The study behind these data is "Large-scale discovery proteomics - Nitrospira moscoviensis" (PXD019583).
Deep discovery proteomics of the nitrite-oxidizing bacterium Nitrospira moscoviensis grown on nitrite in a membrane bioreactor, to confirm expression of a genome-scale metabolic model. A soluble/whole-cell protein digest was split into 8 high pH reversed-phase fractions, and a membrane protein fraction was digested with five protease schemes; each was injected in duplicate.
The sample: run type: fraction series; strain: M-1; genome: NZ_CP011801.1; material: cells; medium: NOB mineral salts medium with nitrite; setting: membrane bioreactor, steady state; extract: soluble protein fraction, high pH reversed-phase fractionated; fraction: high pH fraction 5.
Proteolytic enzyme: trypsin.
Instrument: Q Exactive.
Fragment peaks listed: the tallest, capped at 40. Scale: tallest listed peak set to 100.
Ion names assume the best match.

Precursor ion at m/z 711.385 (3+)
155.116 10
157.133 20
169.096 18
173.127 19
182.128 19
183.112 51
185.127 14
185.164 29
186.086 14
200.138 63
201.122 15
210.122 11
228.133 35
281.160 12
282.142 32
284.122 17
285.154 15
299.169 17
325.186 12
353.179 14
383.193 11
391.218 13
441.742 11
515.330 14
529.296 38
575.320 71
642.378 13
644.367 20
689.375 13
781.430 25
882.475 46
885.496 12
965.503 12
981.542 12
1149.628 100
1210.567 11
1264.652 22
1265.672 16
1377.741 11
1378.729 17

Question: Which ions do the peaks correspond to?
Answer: 515.330 y4, 644.367 y5 +E, 781.430 y6 +H, 391.218 y6²⁺, 882.475 y7 +T, 441.742 y7²⁺, 981.542 y8 +V, 1149.628 y10 +PA, 575.320 y10²⁺, 1264.652 y11 +D, 1377.741 y12 +L, 689.375 y12²⁺, 228.133 b2 +QV, 299.169 b3 +A, 210.122 b2-H2O, 281.160 b3-H2O, 282.142 b3-NH3, 353.179 b4-NH3, 965.503 b10-H2O, 200.138 a2, 169.096 int. PA, 173.127 int. TV-CO, 183.112 int. TV-H2O, 186.086 int. GQ, 201.122 int. TV, 284.122 int. DPA, 383.193 int. DPAV

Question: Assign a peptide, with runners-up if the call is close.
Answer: QVAAGQTVLDPAVTHEVLQR 99%

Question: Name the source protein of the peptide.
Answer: Transcriptional regulatory protein DevR (DosR) (devR, A0A0K2GH63), residues 124 to 143.

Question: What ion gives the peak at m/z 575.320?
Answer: The peak at m/z 575.320 belongs to y10²⁺, i.e. the last 10 residues (PAVTHEVLQR), charge 2+.

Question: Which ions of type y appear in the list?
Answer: y4, y5, y6, y7, y8, y10, y11 and y12.